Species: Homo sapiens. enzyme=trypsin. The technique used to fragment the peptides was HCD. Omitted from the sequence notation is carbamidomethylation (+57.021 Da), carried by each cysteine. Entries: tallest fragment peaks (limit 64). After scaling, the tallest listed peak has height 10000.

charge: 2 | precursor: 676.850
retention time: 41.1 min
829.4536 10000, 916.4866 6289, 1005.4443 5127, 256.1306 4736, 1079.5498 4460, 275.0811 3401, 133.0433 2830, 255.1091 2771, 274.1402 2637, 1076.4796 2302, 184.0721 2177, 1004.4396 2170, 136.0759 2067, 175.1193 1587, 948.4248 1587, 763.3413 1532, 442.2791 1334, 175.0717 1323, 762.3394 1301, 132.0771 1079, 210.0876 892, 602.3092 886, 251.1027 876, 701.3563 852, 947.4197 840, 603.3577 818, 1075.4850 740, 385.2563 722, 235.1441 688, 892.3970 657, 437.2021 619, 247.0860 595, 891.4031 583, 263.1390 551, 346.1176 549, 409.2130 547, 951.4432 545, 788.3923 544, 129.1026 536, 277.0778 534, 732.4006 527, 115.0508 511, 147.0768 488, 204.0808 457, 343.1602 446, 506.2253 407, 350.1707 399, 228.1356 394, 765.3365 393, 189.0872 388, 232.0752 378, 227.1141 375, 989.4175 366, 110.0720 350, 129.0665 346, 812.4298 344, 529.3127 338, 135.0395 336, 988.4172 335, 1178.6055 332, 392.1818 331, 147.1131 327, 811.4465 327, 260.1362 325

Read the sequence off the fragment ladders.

The 2+ precursor ion, m/z 676.850, has neutral mass 1351.685 Da.

From the C-terminus, the y series, with water plus one proton (19.018) as its origin:
y1 147.1131: +128.0953 = K
y(n) 603.3577: +456.2446 = an open gap
y(n) 732.4006: +129.0429 = E
y(n) 829.4536: +97.0530 = P
y(n) 916.4866: +87.0330 = S
y(n) 1079.5498: +163.0632 = Y
Step from the last y ion to MH+: 273.14 = an open gap

b ladder, starting at 1.007 for a proton, read from the N-terminus:
b2 175.0717: +174.0644 = perhaps S + S
b3 274.1402: +99.0685 = V
b4 437.2021: +163.0619 = Y

So far the sequence reads (174.0644 Da)VYSPE(456.2446 Da)K, with masses in place of the unread parts.

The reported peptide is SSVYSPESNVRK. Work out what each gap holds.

174.0644: SS, 174.064 by calculation
456.2446: SNVR, 456.244 by calculation
Total: 1351.673 Da calculated, 1351.685 Da from the precursor.

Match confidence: 90%
Peak identities: 147.1131: y1 +K, 603.3577: y5, 732.4006: y6 +E, 829.4536: y7 +P, 916.4866: y8 +S, 1079.5498: y9 +Y, 175.0717: b2 +SS, 274.1402: b3 +V, 437.2021: b4 +Y, 129.1026: y1-H2O, 385.2563: y3-NH3, 811.4465: y7-H2O, 812.4298: y7-NH3, 256.1306: b3-H2O, 506.2253: b5-H2O, 147.0768: a2, 235.1441: int. VY-CO, 251.1027: int. YS, 263.1390: int. VY, 350.1707: int. SVY, 136.0759: imm. Y
Apparently also in the isolation window: GGCAGGQCCGPLR/2 at m/z 675.28, with 115.0508: b2, 175.1193: y1, 275.0811: b3, 346.1176: b4, 442.2791: y4, 602.3092: y5, 762.3394: y6, 947.4197: y8, 1004.4396: y9, 1075.4850: y10